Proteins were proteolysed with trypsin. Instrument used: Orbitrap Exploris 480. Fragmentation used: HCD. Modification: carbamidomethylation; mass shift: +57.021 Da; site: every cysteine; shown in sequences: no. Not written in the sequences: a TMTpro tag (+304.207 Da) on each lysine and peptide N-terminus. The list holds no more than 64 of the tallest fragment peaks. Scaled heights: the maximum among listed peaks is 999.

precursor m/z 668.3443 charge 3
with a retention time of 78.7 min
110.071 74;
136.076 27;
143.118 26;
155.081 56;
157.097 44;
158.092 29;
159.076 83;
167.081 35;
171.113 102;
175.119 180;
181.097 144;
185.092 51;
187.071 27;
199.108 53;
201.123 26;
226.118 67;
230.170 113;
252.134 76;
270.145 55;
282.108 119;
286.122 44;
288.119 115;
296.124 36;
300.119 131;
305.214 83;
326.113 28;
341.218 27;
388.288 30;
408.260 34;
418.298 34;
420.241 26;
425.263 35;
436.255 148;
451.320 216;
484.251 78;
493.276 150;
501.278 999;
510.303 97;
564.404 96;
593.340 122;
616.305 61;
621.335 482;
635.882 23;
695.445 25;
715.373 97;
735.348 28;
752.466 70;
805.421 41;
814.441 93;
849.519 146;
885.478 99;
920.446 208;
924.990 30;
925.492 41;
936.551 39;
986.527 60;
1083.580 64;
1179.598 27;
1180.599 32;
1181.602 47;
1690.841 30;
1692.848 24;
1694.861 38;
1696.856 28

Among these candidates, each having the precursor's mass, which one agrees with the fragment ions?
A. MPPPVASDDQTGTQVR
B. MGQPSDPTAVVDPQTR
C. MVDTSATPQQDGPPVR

Choose B, MGQPSDPTAVVDPQTR. Per candidate, the matched b and y ions number 2 for A, 13 for B and 2 for C.

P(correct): 99%
Annotation: 175.119 (y1 +R); 501.278 (y4 +PQT); 616.305 (y5 +D); 715.373 (y6 +V); 814.441 (y7 +V); 885.478 (y8 +A); 986.527 (y9 +T); 1083.580 (y10 +P); 436.255 (b1 +M); 493.276 (b2 +G); 621.335 (b3 +Q); 805.421 (b5 +PS); 920.446 (b6 +D); 158.092 (y1-17); 484.251 (y4-17); 1180.599 (y11-18); 408.260 (a1); 593.340 (a3); 143.118 (AV-28 internal); 157.097 (PS-28 internal); 167.081 (PS-18 internal); 171.113 (AV internal); 181.097 (PT-18 internal); 185.092 (PS internal); 199.108 (PT internal); 226.118 (QP internal); 252.134 (PTA-18 internal); 270.145 (PTA internal); 282.108 (PSD-18 internal); 300.119 (PSD internal); 305.214 (cleaved tag)